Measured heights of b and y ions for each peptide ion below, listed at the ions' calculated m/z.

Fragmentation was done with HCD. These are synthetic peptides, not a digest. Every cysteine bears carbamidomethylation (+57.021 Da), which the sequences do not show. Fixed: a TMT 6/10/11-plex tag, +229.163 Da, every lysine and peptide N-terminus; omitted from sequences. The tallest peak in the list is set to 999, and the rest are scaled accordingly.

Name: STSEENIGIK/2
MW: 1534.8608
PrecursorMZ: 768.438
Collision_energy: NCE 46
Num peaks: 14
317.202 599 b(1)
376.276 939 y(1)
418.250 430 b(2)
489.360 210 y(2)
505.282 390 b(3)
546.381 599 y(3)
634.325 709 b(4)
659.465 170 y(4)
763.367 819 b(5)
773.508 80 y(5)
877.410 999 b(6)
902.551 40 y(6)
990.494 110 b(7)
1047.516 170 b(8)

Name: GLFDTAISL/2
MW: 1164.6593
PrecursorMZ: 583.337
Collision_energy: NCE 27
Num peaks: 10
132.102 80 y(1)
219.134 619 y(2)
332.218 40 y(3)
400.276 20 b(2)
547.344 20 b(3)
662.371 80 b(4)
763.419 150 b(5)
834.456 999 b(6)
947.540 559 b(7)
1034.572 30 b(8)

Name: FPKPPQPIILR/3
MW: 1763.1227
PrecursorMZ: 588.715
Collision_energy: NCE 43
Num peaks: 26
175.119 629 y(1)
288.203 90 y(2)
306.216 10 y(5)^2+
377.239 729 b(1)
401.287 60 y(3)
416.278 999 b(3)^2+
418.771 30 y(7)^2+
464.805 100 b(4)^2+
467.298 150 y(8)^2+
474.291 40 b(2)
513.331 10 b(5)^2+
514.371 40 y(4)
577.360 819 b(6)^2+
611.424 350 y(5)
625.887 50 b(7)^2+
645.927 70 y(9)^2+
682.429 170 b(8)^2+
694.453 440 y(10)^2+
738.971 30 b(9)^2+
739.482 60 y(6)
795.513 20 b(10)^2+
831.549 30 b(3)
836.535 190 y(7)
933.588 619 y(8)
1290.846 10 y(9)
1387.899 20 y(10)

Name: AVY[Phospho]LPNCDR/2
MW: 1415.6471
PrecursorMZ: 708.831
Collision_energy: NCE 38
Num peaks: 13
175.119 999 y(1)
290.146 110 y(2)
301.207 689 b(1)
400.276 480 b(2)
450.177 170 y(3)
564.219 40 y(4)
643.305 529 b(3)
661.272 340 y(5)
756.389 559 b(4)
774.356 90 y(6)
967.485 70 b(6)
1017.386 80 y(7)
1116.454 100 y(8)

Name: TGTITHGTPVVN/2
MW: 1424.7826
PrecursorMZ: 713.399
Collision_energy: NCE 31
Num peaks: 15
133.061 90 y(1)
232.129 180 y(2)
420.742 110 b(6)^2+
428.250 360 y(4)
449.253 320 b(7)^2+
489.287 40 b(3)
499.777 999 b(8)^2+
548.303 170 b(9)^2+
597.838 839 b(10)^2+
602.371 160 b(4)
647.372 639 b(11)^2+
703.419 270 b(5)
840.478 160 b(6)
897.499 100 b(7)
998.547 410 b(8)

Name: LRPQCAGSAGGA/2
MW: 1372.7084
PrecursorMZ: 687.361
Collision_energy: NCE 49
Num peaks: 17
147.076 999 y(2)
204.098 377 y(3)
275.135 65 y(4)
343.254 590 b(1)
478.271 229 b(6)^2+
499.355 213 b(2)
506.782 475 b(7)^2+
550.298 295 b(8)^2+
585.816 49 b(9)^2+
596.408 262 b(3)
614.327 33 b(10)^2+
724.467 82 b(4)
875.368 16 y(10)
884.497 33 b(5)
955.534 33 b(6)
1012.556 82 b(7)
1099.588 49 b(8)